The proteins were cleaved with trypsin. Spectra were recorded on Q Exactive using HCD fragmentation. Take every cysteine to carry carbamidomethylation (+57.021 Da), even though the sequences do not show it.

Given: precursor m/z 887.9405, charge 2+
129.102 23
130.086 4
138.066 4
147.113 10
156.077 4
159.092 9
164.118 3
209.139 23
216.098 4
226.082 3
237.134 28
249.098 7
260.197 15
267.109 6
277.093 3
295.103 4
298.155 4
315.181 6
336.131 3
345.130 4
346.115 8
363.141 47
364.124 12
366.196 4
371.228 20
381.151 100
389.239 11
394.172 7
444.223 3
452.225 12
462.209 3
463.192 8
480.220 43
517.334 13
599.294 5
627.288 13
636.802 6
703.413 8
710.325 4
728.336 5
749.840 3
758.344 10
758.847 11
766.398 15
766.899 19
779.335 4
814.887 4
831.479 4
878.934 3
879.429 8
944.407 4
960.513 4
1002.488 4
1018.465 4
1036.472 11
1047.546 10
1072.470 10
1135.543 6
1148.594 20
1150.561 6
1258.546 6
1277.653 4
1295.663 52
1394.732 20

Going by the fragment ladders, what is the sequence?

Neutral precursor mass: 1773.866 Da, from m/z 887.9405 at charge 2+.

From the C-terminus, the y series, with water plus one proton (19.018) as its origin:
y1 147.113: +128.095 = K
y2 260.197: +113.084 = L/I
y3 389.239: +129.042 = E
y4 517.334: +128.095 = K
y5 703.413: +186.079 = W
y6 831.479: +128.066 = Q
y7 960.513: +129.034 = E
y8 1047.546: +87.033 = S
y9 1148.594: +101.048 = T
y10 1295.663: +147.069 = F
y11 1394.732: +99.069 = V
What remains between the final y ion and the whole peptide (MH+)? 380.14 = a gap, not read here

b ladder, starting at 1.007 for a proton, read from the N-terminus:
b 381.151: +380.144 = a gap, not read here
b 480.220: +99.069 = V
b 627.288: +147.068 = F
b 728.336: +101.048 = T
b 944.407: +216.071 = tentatively D + T, or E + S, order unknown
b 1072.470: +128.063 = Q
b 1258.546: +186.076 = W

So far the sequence reads [380.144 Da]VFTSEQWKELK, with masses in place of the unread parts. Leu and Ile weigh the same, so both are written L.

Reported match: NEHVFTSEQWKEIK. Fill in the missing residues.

380.144 = NEH (calculated 380.144)
Its calculated mass is 1773.869 Da, and the precursor gives 1773.866.

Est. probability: 99%
Fragment ions:
- 129.102: y1-H2O
- 130.086: y1-NH3
- 147.113: y1
- 159.092: imm. W
- 209.139: int. HV-CO
- 216.098: a2
- 226.082: b2-H2O
- 237.134: int. HV
- 249.098: int. EH-H2O
- 260.197: y2
- 267.109: int. EH
- 315.181: int. WK
- 363.141: b3-H2O
- 364.124: b3-NH3
- 371.228: y3-H2O
- 381.151: b3
- 389.239: y3
- 444.223: int. WKE
- 452.225: a4
- 462.209: b4-H2O
- 463.192: b4-NH3
- 480.220: b4
- 517.334: y4
- 599.294: a5
- 627.288: b5
- 703.413: y5
- 710.325: b6-H2O
- 728.336: b6
- 749.840: b12-NH3^2+
- 758.344: b12^2+
- 758.847: b12^2+ iso1
- 766.398: y12^2+
- 766.899: y12^2+ iso1
- 814.887: b13^2+
- 831.479: y6
- 878.934: precursor-H2O^2+
- 879.429: precursor-NH3^2+
- 944.407: b8
- 960.513: y7
- 1047.546: y8
- 1072.470: b9
- 1148.594: y9
- 1258.546: b10
- 1277.653: y10-H2O
- 1295.663: y10
- 1394.732: y11